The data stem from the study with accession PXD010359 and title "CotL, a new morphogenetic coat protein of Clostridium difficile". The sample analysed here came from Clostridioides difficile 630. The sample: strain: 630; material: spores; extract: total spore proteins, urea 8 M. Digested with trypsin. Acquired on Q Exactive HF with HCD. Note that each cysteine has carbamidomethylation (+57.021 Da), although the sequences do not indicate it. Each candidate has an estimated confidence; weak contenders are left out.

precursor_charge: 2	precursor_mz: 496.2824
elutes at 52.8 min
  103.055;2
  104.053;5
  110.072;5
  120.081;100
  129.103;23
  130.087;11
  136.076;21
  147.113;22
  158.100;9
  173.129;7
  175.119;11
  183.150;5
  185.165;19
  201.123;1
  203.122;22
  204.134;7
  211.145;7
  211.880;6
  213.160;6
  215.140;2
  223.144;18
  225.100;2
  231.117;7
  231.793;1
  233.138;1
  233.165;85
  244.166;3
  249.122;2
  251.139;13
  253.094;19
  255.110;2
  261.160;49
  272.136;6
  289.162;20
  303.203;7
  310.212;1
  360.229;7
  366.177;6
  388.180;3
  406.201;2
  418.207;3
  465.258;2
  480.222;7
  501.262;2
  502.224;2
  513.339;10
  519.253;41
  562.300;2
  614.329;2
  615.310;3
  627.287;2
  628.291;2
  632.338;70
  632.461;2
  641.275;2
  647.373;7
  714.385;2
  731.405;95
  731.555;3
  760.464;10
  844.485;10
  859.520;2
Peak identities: 175.119 -> y1; 289.162 -> y2; 418.207 -> y3; 519.253 -> y4; 632.338 -> y5; 731.405 -> y6; 844.485 -> y7; 261.160 -> b2; 360.229 -> b3; 272.136 -> y2-NH3; 502.224 -> y4-NH3; 614.329 -> y5-H2O; 615.310 -> y5-NH3; 714.385 -> y6-NH3; 233.165 -> a2; 185.165 -> int. LV-CO; 213.160 -> int. LV; 215.140 -> int. IT; 120.081 -> imm F
Possible sequences:
1. FLVITENR	99%
Formula: C45H74N12O13
Error: +0.4 ppm
Bond coverage: 7 of 7
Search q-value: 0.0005
Protein match: Glycoside hydrolase, family 4 (CD630_25090, Q182J3)
Residues: 347-354
Measured neutral mass: 990.550 Da